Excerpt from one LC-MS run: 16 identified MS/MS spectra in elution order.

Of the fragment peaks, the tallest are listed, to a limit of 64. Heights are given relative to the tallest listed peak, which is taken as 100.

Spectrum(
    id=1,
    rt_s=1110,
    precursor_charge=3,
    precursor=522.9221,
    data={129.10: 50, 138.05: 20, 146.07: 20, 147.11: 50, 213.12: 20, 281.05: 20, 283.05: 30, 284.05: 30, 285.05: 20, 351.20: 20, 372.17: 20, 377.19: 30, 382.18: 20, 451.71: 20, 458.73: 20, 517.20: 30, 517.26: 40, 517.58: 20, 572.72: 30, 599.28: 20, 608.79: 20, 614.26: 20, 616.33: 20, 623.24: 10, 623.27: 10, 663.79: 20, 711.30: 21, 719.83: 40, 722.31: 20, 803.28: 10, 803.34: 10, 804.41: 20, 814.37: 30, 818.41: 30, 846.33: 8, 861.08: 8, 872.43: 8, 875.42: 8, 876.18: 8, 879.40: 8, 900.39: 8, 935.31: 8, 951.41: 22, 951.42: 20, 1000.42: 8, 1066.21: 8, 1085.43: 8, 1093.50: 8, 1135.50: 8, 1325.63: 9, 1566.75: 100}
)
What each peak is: 147.11 [y1] | 351.20 [y3] | 814.37 [y7] | 951.42 [y8] | 719.83 [y13²⁺] | 616.33 [b6] | 377.19 [b7²⁺] | 458.73 [b8²⁺] | 608.79 [b11²⁺] | 129.10 [y1-H2O] | 517.26 [prec-NH3³⁺] | 1566.75 [prec] | 372.17 [int(AHY)]
Best match: KLESSAHYNADFGK (90%)
Molecular formula: C69H103N19O23; Precursor error: -1.9 ppm; Share of listed intensity explained: 43%; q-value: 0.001

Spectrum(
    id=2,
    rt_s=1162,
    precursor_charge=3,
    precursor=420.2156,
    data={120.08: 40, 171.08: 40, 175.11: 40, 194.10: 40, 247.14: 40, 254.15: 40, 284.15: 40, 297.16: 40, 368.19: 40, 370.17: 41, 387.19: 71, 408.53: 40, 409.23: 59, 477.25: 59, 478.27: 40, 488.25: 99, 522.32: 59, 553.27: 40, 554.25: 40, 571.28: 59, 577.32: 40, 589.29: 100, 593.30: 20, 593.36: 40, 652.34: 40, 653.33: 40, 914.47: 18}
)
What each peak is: 387.19 [y3] | 194.10 [y3²⁺] | 488.25 [y4] | 589.29 [y5] | 571.28 [b6] | 370.17 [y3-NH3] | 553.27 [b6-H2O] | 554.25 [b6-NH3] | 652.34 [b7-H2O] | 653.33 [b7-NH3]
Best match: NLNSAAVTTPDR (90%)
Molecular formula: C51H87N17O20; Precursor error: -5.0 ppm; Share of listed intensity explained: 45%; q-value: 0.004

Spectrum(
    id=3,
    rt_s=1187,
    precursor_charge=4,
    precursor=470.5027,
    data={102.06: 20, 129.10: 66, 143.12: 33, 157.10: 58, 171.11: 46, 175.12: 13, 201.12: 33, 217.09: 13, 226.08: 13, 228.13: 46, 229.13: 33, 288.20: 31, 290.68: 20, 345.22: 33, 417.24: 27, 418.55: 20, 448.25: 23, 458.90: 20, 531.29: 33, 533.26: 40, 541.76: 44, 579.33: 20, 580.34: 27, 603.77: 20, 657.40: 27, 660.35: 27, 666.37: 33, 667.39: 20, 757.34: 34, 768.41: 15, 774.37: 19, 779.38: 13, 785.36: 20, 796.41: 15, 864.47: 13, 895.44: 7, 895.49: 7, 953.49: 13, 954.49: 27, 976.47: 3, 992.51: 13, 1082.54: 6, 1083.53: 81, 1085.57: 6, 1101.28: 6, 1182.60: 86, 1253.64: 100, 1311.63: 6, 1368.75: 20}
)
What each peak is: 175.12 [y1] | 288.20 [y2] | 417.24 [y3] | 531.29 [y4] | 774.37 [y6] | 895.49 [b8] | 448.25 [b8²⁺] | 796.41 [b14²⁺] | 757.34 [y6-NH3] | 201.12 [a2]
Best match: VEKPKPESPINENEIR (90%)
Molecular formula: C81H135N23O28; Precursor error: -1.6 ppm; Share of listed intensity explained: 17%; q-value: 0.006; Taxon: Cicer arietinum

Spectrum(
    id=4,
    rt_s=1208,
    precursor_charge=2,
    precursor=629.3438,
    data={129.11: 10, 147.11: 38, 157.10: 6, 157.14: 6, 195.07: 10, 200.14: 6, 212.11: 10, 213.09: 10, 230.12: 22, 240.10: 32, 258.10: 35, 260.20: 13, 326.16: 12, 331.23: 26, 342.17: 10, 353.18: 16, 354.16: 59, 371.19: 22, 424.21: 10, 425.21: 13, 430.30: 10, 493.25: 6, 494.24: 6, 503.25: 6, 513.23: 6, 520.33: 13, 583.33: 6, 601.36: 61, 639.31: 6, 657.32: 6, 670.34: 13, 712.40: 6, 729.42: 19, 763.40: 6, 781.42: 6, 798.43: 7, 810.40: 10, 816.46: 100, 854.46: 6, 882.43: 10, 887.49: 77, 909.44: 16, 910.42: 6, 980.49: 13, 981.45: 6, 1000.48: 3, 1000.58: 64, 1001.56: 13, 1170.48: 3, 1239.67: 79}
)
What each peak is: 147.11 [y1] | 260.20 [y2] | 331.23 [y3] | 430.30 [y4] | 601.36 [y6] | 729.42 [y7] | 816.46 [y8] | 887.49 [y9] | 1000.58 [y10] | 258.10 [b2] | 371.19 [b3] | 657.32 [b6] | 712.40 [y7-NH3] | 240.10 [b2-H2O] | 353.18 [b3-H2O] | 354.16 [b3-NH3] | 425.21 [b4-NH3] | 639.31 [b6-H2O] | 909.44 [b9-H2O] | 910.42 [b9-NH3] | 980.49 [b10-H2O] | 981.45 [b10-NH3] | 230.12 [a2]
Best match: QELASQGNVAIK (99%)
Molecular formula: C53H92N16O19; Precursor error: +0.5 ppm; Share of listed intensity explained: 70%; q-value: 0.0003; Taxon: Cicer arietinum

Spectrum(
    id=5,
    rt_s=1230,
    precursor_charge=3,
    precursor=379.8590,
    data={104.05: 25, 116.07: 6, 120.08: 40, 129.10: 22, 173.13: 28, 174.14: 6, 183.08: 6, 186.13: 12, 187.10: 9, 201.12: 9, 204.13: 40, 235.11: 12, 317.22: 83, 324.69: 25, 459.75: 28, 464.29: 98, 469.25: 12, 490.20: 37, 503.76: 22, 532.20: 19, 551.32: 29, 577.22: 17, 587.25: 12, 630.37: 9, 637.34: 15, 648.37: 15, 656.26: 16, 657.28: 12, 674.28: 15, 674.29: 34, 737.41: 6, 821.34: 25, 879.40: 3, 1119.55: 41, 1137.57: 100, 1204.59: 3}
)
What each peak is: 204.13 [y2] | 317.22 [y3] | 464.29 [y4] | 551.32 [y5] | 648.37 [y6] | 324.69 [y6²⁺] | 503.76 [y9²⁺] | 490.20 [b4] | 587.25 [b5] | 674.28 [b6] | 821.34 [b7] | 630.37 [y6-H2O] | 656.26 [b6-H2O] | 104.05 [imm(M)] | 120.08 [imm(F)]
Best match: MKDDPSFIGK (99%)
Molecular formula: C50H80N12O16S; Precursor error: +1.4 ppm; Share of listed intensity explained: 55%; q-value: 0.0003; Taxon: Cicer arietinum

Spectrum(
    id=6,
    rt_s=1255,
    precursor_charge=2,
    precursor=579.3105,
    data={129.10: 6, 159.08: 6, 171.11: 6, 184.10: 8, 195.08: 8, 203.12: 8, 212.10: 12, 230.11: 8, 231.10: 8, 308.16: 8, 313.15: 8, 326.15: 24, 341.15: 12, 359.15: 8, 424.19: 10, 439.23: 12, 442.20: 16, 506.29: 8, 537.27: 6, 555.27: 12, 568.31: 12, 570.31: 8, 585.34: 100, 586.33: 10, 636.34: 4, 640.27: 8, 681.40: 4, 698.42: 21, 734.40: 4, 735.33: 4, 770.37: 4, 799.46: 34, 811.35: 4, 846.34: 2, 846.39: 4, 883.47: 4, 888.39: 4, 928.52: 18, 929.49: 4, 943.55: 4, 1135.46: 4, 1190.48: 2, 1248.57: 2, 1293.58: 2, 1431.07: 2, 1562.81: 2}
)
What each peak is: 585.34 [y5] | 698.42 [y6] | 799.46 [y7] | 928.52 [y8] | 230.11 [b3] | 359.15 [b4] | 568.31 [y5-NH3] | 681.40 [y6-NH3] | 212.10 [b3-H2O] | 341.15 [b4-H2O] | 442.20 [b5-H2O] | 555.27 [b6-H2O] | 570.31 [prec-H2O²⁺] | 231.10 [int(TE)] | 326.15 [int(PNN)] | 439.23 [int(LPNN)]
Best match: AGTETLPNNLK (90%)
Molecular formula: C49H84N14O18; Precursor error: -2.0 ppm; Share of listed intensity explained: 67%; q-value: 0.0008; Taxon: Cicer arietinum

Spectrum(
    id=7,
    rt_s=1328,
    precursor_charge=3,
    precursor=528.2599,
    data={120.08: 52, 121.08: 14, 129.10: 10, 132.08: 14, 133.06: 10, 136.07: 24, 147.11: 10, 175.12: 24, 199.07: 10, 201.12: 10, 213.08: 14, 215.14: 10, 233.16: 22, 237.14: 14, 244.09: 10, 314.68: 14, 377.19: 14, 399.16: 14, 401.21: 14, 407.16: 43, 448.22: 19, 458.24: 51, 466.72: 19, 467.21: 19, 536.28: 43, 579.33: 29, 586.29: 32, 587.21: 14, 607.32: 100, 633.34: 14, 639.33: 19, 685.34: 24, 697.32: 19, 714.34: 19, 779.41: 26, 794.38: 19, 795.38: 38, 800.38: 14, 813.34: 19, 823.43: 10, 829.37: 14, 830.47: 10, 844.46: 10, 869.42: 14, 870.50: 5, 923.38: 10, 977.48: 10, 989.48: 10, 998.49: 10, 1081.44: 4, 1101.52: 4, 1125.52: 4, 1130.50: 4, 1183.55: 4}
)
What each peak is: 175.12 [y1] | 401.21 [y3] | 458.24 [y4] | 586.29 [y5] | 714.34 [y6] | 829.37 [y7] | 237.14 [b2] | 536.28 [b5] | 607.32 [b6] | 869.42 [b8] | 1125.52 [b10] | 697.32 [y6-NH3] | 120.08 [imm(F)]
Best match: HVIDAAFDQQGPER (99%)
Molecular formula: C68H103N21O23; Precursor error: +2.7 ppm; Share of listed intensity explained: 40%; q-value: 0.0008; Taxon: Cicer arietinum

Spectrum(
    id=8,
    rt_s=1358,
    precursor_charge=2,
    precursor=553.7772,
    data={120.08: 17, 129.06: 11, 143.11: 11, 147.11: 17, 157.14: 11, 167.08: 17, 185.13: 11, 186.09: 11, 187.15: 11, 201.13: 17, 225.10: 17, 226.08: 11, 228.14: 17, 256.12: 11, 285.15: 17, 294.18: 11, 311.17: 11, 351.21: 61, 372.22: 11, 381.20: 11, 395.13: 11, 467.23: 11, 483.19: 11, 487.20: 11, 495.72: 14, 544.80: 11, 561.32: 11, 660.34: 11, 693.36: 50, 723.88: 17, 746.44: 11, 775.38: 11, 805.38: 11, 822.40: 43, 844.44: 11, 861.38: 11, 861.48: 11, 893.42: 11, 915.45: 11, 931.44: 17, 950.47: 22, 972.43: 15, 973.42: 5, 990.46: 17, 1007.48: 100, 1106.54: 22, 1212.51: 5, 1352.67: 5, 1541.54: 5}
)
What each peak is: 147.11 [y1] | 294.18 [y2] | 351.21 [y3] | 693.36 [y6] | 822.40 [y7] | 950.47 [y8] | 1007.48 [y9] | 285.15 [b3] | 805.38 [y7-NH3] | 467.23 [y8-NH3²⁺] | 990.46 [y9-NH3] | 495.72 [y9-NH3²⁺] | 186.09 [int(GQ)] | 120.08 [imm(F)]
Best match: VGQENLDGFK (99%)
Molecular formula: C48H75N13O17; Precursor error: -0.5 ppm; Share of listed intensity explained: 49%; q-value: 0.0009; Taxon: Cicer arietinum

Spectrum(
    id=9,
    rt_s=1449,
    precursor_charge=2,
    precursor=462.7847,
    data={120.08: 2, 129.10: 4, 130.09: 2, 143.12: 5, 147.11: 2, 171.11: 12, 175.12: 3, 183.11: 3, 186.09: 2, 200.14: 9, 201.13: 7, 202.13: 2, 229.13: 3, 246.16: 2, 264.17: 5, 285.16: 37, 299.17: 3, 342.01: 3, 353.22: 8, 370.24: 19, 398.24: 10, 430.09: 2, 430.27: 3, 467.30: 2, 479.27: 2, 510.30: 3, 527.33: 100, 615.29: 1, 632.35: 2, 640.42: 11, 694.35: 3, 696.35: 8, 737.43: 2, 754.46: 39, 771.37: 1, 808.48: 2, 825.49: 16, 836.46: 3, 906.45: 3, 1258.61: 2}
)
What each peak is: 175.12 [y1] | 246.16 [y2] | 430.27 [y4] | 527.33 [y5] | 264.17 [y5²⁺] | 640.42 [y6] | 754.46 [y7] | 825.49 [y8] | 171.11 [b2] | 285.16 [b3] | 398.24 [b4] | 229.13 [y2-NH3] | 510.30 [y5-NH3] | 737.43 [y7-NH3] | 808.48 [y8-NH3] | 143.12 [a2] | 370.24 [a4] | 186.09 [int(AN)] | 299.17 [int(ANI)] | 353.22 [int(PALA)]
Best match: VANIPALAR (99%)
Molecular formula: C41H73N13O11; Precursor error: -0.4 ppm; Share of listed intensity explained: 82%; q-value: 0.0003; Taxon: Cicer arietinum

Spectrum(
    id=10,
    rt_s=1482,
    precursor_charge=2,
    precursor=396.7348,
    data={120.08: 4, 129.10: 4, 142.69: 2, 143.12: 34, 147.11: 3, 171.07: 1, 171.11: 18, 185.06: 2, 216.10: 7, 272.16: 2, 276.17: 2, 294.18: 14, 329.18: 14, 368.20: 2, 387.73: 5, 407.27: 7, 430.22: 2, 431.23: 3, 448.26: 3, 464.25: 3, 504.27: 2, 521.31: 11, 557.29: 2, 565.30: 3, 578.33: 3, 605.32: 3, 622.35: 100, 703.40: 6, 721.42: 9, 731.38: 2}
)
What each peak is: 294.18 [y2] | 407.27 [y3] | 521.31 [y4] | 622.35 [y5] | 721.42 [y6] | 171.11 [b2] | 272.16 [b3] | 129.10 [y1-H2O] | 276.17 [y2-H2O] | 504.27 [y4-NH3] | 605.32 [y5-NH3] | 703.40 [y6-H2O] | 368.20 [b4-H2O] | 143.12 [a2] | 387.73 [prec-H2O²⁺] | 216.10 [int(TN)] | 329.18 [int(TNL)] | 120.08 [imm(F)]
Best match: AVTNLFK (99%)
Molecular formula: C37H61N9O10; Precursor error: +1.1 ppm; Share of listed intensity explained: 90%; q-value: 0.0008; Taxon: Cicer arietinum

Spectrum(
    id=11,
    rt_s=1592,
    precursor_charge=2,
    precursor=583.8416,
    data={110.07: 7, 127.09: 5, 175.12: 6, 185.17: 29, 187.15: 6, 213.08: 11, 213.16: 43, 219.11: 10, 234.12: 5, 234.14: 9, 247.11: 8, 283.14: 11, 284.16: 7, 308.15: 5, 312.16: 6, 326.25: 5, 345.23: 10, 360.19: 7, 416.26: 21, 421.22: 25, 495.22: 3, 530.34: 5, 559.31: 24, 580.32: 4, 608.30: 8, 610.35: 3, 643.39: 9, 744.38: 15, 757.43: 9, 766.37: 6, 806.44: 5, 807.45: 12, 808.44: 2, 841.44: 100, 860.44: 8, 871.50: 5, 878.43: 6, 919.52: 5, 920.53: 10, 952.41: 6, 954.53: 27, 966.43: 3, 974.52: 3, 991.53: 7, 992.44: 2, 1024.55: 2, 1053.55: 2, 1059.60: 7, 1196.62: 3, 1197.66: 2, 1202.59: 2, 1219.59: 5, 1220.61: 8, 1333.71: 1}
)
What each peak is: 234.14 [y2] | 559.31 [y5] | 744.38 [y7] | 841.44 [y8] | 421.22 [y8²⁺] | 954.53 [y9] | 213.16 [b2] | 326.25 [b3] | 185.17 [a2] | 213.08 [int(PD)] | 283.14 [int(PGQ)] | 495.22 [int(PGQPD)] | 608.30 [int(PGQPDI)]
Best match: LVLPGQPDISK (99%)
Molecular formula: C53H91N13O16; Precursor error: -1.7 ppm; Share of listed intensity explained: 56%; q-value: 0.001

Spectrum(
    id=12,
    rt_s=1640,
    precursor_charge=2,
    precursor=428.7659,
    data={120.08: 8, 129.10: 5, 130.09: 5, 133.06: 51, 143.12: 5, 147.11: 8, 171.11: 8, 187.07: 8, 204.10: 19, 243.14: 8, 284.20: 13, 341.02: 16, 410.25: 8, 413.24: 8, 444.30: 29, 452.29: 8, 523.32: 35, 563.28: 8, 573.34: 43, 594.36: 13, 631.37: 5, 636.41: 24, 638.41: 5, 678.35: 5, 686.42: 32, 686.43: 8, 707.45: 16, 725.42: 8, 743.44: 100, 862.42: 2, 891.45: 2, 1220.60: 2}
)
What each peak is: 444.30 [y4] | 573.34 [y5] | 686.42 [y6] | 743.44 [y7] | 171.11 [b2] | 284.20 [b3] | 413.24 [b4] | 725.42 [y7-H2O] | 143.12 [a2] | 187.07 [int(EG)] | 243.14 [int(LE)]
Best match: IGLEGVIR (98%)
Molecular formula: C38H69N11O11; Precursor error: -0.6 ppm; Share of listed intensity explained: 51%; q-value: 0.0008; Taxon: Cicer arietinum

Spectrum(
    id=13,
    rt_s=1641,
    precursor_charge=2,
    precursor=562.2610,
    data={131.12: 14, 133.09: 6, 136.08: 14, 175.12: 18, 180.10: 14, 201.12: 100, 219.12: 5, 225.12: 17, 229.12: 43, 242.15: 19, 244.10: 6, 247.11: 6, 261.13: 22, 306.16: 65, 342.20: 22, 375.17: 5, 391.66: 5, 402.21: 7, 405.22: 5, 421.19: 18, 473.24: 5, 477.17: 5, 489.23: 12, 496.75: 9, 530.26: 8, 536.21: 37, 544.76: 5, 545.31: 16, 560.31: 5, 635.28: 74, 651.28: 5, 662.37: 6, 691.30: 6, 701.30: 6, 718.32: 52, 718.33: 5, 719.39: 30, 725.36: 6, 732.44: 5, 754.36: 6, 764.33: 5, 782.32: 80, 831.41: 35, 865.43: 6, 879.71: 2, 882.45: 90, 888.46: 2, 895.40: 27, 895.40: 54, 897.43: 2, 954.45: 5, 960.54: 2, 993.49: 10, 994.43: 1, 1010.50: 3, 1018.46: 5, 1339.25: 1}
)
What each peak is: 175.12 [y1] | 306.16 [y2] | 421.19 [y3] | 536.21 [y4] | 635.28 [y5] | 782.32 [y6] | 391.66 [y6²⁺] | 895.40 [y7] | 229.12 [b2] | 342.20 [b3] | 489.23 [b4] | 718.32 [y6-CH4SO] | 831.41 [y7-CH4SO] | 754.36 [b7-CH4SO] | 201.12 [a2] | 530.26 [prec-CH4SO²⁺] | 261.13 [int(IM[+15.9949])]
Best match: DIIM[+15.9949]VDDMR (99%)
Molecular formula: C45H78N12O17S2; Precursor error: +2.2 ppm; Share of listed intensity explained: 63%; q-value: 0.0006; Taxon: Cicer arietinum

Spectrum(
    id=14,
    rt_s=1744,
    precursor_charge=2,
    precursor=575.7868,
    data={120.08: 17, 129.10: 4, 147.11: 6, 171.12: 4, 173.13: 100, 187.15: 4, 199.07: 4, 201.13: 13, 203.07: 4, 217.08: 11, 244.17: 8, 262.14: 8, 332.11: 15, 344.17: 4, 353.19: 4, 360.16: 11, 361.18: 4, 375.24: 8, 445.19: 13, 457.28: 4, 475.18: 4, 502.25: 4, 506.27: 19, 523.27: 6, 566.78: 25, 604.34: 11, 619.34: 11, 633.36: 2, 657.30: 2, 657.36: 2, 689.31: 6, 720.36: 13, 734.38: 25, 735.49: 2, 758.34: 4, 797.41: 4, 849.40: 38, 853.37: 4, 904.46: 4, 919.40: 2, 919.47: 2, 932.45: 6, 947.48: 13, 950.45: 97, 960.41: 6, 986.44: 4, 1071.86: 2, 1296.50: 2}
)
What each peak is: 262.14 [y2] | 506.27 [y4] | 619.34 [y5] | 734.38 [y6] | 849.40 [y7] | 950.45 [y8] | 129.10 [y1-H2O] | 932.45 [y8-H2O] | 523.27 [y9-H2O²⁺] | 758.34 [b7-H2O] | 986.44 [b9-H2O] | 173.13 [a2] | 566.78 [prec-H2O²⁺] | 217.08 [int(TD)] | 332.11 [int(TDD)] | 360.16 [int(DIM)] | 445.19 [int(LTDD)]
Best match: SLTDDIMLDK (99%)
Molecular formula: C48H83N11O19S; Precursor error: +0.3 ppm; Share of listed intensity explained: 70%; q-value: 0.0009; Taxon: Cicer arietinum

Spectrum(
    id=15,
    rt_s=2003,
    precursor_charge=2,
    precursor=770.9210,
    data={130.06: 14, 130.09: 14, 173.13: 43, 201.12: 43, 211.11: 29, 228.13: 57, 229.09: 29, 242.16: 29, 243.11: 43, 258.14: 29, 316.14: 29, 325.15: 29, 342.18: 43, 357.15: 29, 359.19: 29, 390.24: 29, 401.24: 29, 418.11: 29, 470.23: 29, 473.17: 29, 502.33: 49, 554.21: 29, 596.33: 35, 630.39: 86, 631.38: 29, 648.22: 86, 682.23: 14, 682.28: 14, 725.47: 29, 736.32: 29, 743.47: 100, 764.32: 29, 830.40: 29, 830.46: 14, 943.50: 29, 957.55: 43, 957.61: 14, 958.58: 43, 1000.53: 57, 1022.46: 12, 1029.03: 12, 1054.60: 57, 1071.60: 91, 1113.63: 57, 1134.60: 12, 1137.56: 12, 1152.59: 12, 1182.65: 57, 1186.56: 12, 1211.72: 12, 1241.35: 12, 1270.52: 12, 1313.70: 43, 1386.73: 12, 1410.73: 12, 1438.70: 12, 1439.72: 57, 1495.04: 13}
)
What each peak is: 502.33 [y4] | 630.39 [y5] | 743.47 [y6] | 957.55 [y8] | 1071.60 [y9] | 1313.70 [y11] | 228.13 [b2] | 342.18 [b3] | 470.23 [b4] | 1152.59 [b10] | 130.09 [y1-NH3] | 258.14 [y2-H2O] | 725.47 [y6-H2O] | 1054.60 [y9-NH3] | 1182.65 [y10-NH3] | 1410.73 [y12-NH3] | 211.11 [b2-NH3] | 325.15 [b3-NH3] | 682.28 [b6-NH3] | 1134.60 [b10-H2O] | 229.09 [int(NN)] | 357.15 [int(NNQ)]
Best match: LNNQNDVLQLLEK (99%)
Molecular formula: C66H113N19O23; Precursor error: +1.2 ppm; Share of listed intensity explained: 47%; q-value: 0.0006; Taxon: Cicer arietinum

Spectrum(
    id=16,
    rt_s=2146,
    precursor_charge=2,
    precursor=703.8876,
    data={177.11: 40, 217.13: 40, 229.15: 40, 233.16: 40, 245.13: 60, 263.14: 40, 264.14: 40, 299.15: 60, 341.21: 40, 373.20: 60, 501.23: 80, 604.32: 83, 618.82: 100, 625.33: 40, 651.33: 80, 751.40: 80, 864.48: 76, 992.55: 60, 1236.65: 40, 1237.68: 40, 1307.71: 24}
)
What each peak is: 604.32 [y5] | 751.40 [y6] | 864.48 [y7] | 992.55 [y8] | 1236.65 [y10] | 618.82 [y10²⁺] | 1307.71 [y11]
Best match: VAPFQLFELQSK (99%)
Molecular formula: C67H103N15O18; Precursor error: +0.1 ppm; Share of listed intensity explained: 40%; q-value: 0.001; Taxon: Cicer arietinum

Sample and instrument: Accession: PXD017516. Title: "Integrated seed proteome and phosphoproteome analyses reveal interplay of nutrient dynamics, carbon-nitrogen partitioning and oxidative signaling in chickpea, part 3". Biological source: Cicer arietinum. Phosphoproteome study of chickpea seeds across three sequential developmental phases (nutrient synthesis, accumulation and utilization), spanning the photoheterotrophic developing seed to mature and germinating seeds. TiO2-enriched phosphopeptides from each phase were analysed in triplicate. Peptides were generated by digestion with trypsin. Acquisition was done on TripleTOF 6600.